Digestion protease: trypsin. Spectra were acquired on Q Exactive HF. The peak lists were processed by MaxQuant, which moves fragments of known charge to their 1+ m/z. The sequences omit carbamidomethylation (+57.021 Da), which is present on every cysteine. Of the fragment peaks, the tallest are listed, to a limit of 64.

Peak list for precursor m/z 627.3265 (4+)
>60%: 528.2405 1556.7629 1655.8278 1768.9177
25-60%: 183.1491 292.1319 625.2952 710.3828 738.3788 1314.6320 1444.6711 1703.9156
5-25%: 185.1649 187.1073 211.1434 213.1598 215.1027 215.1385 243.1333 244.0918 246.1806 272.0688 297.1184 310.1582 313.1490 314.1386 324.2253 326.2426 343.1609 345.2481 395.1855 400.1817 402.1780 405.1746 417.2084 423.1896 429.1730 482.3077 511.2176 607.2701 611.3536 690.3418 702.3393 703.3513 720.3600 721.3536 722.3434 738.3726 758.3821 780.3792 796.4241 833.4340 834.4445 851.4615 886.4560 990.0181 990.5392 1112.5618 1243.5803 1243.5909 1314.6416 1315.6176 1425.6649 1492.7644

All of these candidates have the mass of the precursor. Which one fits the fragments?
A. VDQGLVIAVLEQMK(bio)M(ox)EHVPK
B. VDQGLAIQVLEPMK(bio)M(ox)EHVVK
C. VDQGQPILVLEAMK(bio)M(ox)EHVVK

C fits best. Matched b and y ions stand at 3 for A, 11 for B and 21 for C.

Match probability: 90%
Peak annotations: 246.1806 y(2); 345.2481 y(3); 482.3077 y(4); 611.3536 y(5); 758.3821 y(6); 1112.5618 y(7); 1243.5909 y(8); 1314.6320 y(9); 722.3434 y(10)^2; 1556.7629 y(11); 1655.8278 y(12); 1768.9177 y(13); 990.0181 y(15)^2; 215.1027 b(2); 343.1609 b(3); 400.1817 b(4); 528.2405 b(5); 625.2952 b(6); 738.3788 b(7); 851.4615 b(8); 721.3536 b(17)^3; 1425.6649 y(10)-H2O; 690.3418 y(10)-CH4SO^2; 1492.7644 y(11)-CH4SO; 511.2176 b(5)-NH3; 720.3600 b(7)-H2O; 834.4445 b(8)-NH3; 187.1073 a(2); 710.3828 a(7); 183.1491 internal-PI-CO; 185.1649 internal-LV-CO; 211.1434 internal-PI; 213.1598 internal-LV; 215.1385 internal-LE-CO; 243.1333 internal-LE; 244.0918 internal-DQ; 324.2253 internal-PIL; 326.2426 internal-ILV; 429.1730 internal-DQGQ